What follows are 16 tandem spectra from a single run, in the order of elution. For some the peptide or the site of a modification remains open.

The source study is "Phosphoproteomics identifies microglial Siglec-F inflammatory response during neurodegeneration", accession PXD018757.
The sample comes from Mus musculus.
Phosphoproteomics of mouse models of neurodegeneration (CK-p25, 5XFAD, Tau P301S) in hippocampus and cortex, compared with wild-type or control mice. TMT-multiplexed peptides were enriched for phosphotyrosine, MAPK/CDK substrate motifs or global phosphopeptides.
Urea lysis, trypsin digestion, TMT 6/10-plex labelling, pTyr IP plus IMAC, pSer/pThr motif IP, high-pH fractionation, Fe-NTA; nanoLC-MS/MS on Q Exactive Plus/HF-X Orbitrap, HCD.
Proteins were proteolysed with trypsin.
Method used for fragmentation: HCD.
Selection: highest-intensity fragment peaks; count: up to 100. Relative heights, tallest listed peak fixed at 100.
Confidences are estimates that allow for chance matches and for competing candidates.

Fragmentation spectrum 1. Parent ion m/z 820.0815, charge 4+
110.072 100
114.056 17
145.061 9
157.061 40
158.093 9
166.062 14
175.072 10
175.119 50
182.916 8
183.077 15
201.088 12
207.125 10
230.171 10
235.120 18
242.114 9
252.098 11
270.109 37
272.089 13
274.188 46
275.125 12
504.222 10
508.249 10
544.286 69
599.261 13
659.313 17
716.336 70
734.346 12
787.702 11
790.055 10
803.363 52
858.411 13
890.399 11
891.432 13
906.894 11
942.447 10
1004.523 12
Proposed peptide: no peptide assigned

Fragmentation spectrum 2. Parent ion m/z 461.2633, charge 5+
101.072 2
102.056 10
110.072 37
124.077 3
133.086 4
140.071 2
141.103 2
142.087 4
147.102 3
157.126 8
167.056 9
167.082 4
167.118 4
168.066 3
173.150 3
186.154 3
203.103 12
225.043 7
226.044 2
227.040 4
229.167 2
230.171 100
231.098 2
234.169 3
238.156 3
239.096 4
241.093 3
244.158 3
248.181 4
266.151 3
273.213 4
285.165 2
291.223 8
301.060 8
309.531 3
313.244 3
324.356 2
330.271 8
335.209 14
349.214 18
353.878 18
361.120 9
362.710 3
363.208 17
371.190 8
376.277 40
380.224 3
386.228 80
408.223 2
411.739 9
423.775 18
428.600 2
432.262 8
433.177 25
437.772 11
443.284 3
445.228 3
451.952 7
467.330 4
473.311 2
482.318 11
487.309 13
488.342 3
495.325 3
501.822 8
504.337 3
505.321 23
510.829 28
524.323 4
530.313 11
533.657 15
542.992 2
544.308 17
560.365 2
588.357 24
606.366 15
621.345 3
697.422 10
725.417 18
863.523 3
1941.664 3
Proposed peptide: [+229.1629]-TGVPM[+15.9949]SMSK[+229.1629]ALGYEK[+229.1629]
Probability correct: 0.25
Other contenders: [+229.1629]-TGVPMSM[+15.9949]SK[+229.1629]ALGYEK[+229.1629] [0.25]
Too few site-determining ions to place the modification firmly.
Marked peaks (best match): tag ion (230.171) | y1 (376.277) | y2 (505.321) | y4 (725.417) | y4^2 (363.208) | b3 (487.309) | imm E (102.056) | y8^3 (451.952) | y2-H2O^2 (244.158)

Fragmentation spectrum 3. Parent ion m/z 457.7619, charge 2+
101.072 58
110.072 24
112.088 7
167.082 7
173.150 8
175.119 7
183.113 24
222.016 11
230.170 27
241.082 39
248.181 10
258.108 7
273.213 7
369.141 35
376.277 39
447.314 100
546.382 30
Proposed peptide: none found

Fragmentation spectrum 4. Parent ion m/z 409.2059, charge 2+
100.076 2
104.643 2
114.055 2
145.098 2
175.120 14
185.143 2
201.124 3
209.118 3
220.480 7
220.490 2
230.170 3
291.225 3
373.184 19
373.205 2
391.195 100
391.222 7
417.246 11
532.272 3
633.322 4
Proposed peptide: [+42.0106]-AATDLER
Probability correct: 0.95
Other contenders: none close
Calculated monoisotopic mass: 816.3977 Da
Protein: Septin-8 (Septin8, Q8CHH9)
Organism: Mus musculus
Marked peaks: y1 (175.120) | y3 (417.246) | y5 (633.322) | y4 (532.272) | b1 (114.055)

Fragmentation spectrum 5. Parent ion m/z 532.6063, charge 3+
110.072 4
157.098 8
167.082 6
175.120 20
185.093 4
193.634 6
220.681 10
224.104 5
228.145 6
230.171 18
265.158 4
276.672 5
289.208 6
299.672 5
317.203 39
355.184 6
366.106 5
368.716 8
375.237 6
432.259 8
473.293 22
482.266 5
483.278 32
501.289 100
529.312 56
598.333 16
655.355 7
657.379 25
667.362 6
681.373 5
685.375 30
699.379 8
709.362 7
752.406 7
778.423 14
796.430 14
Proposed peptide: no peptide assigned

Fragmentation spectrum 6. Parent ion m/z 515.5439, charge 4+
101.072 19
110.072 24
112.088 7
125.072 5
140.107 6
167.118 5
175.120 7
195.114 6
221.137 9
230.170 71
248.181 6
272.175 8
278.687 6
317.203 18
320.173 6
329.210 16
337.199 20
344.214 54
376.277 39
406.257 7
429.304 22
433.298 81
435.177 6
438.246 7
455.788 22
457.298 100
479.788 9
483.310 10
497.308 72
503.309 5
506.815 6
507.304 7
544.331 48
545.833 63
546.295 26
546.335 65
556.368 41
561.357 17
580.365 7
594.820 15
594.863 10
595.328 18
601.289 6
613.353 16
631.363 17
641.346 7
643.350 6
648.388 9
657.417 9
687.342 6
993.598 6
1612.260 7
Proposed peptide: [+229.1629]-ARSLMT[+79.9663]PK[+229.1629]MEK[+229.1629]
Probability correct: 0.40
Other contenders: none close
Marked peaks: b2 (457.298) | y4^2 (497.308) | y5^2+i (546.335) | y5^2 (545.833) | b3 (544.331) | y1 (376.277) | a2 (429.304) | b4^2 (329.210) | b4 (657.417) | y4 (993.598)

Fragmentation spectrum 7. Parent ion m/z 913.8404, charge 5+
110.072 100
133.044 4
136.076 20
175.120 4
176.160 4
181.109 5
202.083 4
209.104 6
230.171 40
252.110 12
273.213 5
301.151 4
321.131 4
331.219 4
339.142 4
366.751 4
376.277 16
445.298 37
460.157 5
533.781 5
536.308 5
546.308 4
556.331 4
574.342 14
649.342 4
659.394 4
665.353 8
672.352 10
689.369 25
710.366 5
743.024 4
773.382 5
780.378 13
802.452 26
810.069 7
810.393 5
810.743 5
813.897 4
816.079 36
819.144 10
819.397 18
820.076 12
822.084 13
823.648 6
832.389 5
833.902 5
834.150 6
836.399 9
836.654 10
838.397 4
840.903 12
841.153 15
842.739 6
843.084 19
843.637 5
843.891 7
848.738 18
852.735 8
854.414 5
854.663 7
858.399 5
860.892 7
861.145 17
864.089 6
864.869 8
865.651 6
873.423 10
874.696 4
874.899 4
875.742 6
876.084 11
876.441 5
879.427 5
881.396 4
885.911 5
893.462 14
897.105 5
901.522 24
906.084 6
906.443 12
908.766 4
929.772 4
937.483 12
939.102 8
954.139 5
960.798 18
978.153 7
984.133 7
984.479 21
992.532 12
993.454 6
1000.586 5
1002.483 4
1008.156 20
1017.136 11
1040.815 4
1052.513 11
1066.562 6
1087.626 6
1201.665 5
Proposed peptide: no peptide assigned

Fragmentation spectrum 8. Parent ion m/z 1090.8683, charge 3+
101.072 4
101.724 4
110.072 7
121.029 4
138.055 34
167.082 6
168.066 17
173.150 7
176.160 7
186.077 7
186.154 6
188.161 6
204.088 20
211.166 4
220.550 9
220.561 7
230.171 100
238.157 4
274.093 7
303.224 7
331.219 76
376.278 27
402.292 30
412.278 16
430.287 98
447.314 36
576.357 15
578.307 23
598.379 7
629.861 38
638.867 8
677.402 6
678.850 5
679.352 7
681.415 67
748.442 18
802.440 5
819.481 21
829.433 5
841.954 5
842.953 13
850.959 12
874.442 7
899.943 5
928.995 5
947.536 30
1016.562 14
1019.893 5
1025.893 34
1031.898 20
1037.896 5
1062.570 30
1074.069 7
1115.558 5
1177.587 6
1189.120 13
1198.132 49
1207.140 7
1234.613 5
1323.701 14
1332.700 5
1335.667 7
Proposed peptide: unassigned

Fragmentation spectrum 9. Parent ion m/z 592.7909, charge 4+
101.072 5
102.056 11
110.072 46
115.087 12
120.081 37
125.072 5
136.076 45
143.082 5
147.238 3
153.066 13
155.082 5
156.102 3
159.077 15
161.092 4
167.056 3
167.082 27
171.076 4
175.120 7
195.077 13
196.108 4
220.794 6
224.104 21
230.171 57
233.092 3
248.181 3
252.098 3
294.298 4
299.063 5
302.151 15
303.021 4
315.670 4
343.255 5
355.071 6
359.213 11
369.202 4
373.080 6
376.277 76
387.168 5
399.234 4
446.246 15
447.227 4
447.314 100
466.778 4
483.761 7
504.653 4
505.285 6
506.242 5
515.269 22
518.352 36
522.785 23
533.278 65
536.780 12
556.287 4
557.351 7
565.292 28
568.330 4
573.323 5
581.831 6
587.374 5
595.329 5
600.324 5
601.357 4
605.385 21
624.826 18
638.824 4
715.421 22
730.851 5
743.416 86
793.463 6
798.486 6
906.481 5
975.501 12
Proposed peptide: none found

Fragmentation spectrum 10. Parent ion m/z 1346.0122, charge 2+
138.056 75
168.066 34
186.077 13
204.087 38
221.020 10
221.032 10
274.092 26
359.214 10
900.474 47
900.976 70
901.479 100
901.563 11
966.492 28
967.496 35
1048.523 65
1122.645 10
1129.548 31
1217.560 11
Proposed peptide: unidentified

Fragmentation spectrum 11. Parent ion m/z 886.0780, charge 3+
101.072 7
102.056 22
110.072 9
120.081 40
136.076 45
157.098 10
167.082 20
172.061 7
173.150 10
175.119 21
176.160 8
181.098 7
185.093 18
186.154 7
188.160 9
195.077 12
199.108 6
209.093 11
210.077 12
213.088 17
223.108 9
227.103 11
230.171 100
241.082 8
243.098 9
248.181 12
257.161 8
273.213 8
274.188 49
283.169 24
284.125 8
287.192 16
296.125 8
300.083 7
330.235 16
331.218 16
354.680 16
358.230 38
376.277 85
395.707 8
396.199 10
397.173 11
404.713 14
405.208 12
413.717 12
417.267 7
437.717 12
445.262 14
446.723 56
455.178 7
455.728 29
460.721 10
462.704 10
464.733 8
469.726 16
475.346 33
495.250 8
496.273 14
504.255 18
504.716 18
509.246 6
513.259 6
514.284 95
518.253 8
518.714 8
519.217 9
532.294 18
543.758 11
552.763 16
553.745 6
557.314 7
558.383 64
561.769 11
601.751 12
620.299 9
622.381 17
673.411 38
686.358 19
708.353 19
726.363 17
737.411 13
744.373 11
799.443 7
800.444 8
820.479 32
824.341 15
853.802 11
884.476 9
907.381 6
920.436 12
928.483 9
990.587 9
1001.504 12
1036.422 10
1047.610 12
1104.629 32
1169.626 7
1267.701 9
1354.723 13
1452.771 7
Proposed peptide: no confident match

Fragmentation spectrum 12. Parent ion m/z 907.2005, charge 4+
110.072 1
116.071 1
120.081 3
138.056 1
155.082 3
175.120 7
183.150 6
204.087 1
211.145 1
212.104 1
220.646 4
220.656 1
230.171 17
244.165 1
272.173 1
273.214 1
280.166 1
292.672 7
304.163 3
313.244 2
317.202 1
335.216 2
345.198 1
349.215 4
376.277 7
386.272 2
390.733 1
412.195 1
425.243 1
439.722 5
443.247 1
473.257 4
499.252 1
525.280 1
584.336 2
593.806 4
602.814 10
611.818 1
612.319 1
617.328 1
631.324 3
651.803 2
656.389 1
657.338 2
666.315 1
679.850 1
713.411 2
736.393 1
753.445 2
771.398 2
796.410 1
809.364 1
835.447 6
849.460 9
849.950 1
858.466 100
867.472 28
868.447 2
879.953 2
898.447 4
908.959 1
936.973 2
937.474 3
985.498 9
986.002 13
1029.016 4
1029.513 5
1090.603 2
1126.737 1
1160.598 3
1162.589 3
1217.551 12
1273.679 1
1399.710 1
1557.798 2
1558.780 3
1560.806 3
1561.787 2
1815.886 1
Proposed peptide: unassigned

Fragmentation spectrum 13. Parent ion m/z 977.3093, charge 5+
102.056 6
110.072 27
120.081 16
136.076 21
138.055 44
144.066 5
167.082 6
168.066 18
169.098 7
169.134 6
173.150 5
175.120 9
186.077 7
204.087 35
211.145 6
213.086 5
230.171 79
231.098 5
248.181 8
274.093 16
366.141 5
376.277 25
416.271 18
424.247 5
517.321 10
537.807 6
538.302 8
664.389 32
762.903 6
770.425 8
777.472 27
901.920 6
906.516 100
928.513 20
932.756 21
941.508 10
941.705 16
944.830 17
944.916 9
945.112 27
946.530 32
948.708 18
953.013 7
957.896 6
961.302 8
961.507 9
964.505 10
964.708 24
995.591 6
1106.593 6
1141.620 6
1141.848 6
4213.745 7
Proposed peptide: no peptide assigned

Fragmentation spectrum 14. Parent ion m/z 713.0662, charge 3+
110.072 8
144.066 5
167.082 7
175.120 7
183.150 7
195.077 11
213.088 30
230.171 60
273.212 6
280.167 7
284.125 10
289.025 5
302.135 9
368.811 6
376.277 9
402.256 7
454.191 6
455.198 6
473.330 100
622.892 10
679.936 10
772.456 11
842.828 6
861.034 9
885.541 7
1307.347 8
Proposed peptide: [+42.0106]-TSATS[+79.9663]PIILK[+229.1629]WDPK[+229.1629]
Probability correct: 0.60
Other contenders: [+42.0106]-TS[+79.9663]ATSPIILK[+229.1629]WDPK[+229.1629] [0.10]; [+42.0106]-TSAT[+79.9663]SPIILK[+229.1629]WDPK[+229.1629] [0.05]
Too few site-determining ions to place the modification firmly.
Marked peaks (best match): y2 (473.330) | tag ion (230.171) | b2-H2O (213.088) | internal LK[+229.1629]WD (772.456) | b3-H2O (284.125) | y6^2 (622.892) | y1 (376.277) | b3 (302.135) | b1 (144.066)

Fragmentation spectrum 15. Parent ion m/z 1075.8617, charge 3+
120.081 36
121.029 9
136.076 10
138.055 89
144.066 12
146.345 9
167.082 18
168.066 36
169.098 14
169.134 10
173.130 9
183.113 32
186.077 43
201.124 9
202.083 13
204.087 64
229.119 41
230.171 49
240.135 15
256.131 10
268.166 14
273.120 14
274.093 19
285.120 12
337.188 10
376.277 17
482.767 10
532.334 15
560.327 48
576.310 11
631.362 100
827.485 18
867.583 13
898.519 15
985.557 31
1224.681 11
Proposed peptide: unknown

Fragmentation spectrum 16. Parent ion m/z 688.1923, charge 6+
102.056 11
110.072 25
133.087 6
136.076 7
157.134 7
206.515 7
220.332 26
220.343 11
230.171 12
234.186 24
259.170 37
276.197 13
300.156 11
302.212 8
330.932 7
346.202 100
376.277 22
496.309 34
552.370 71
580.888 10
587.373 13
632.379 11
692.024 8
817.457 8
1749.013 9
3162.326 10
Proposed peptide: not identified